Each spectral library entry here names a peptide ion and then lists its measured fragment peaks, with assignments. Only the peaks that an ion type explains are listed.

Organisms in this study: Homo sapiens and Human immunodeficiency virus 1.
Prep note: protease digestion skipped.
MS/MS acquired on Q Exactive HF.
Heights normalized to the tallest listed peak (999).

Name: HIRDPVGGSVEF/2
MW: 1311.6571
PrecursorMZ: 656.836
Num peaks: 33
102.055 68 immonium E
110.071 271 immonium H
120.080 211 immonium F
159.112 32 int SV-28
166.086 172 y1
187.107 169 int SV
213.086 31 int DP
223.155 157 a2
251.149 119 b2
277.118 414 y2-18
295.128 66 y2
301.150 21 int VGGS
316.149 20 int SVE
359.702 43 b6^2
407.250 31 b3
522.277 192 b4
690.402 66 a6
718.397 169 b6
775.419 97 b7
791.391 20 y8
832.442 159 b8
891.478 62 a9
901.461 524 b9-18
919.471 785 b9
990.545 421 a10
1000.526 566 b10-18
1018.540 587 b10
1062.519 128 y10
1119.588 107 a11
1130.560 14 b11-17
1147.580 999 b11
1175.601 78 y11
1312.659 587 prec
Confidence: 99%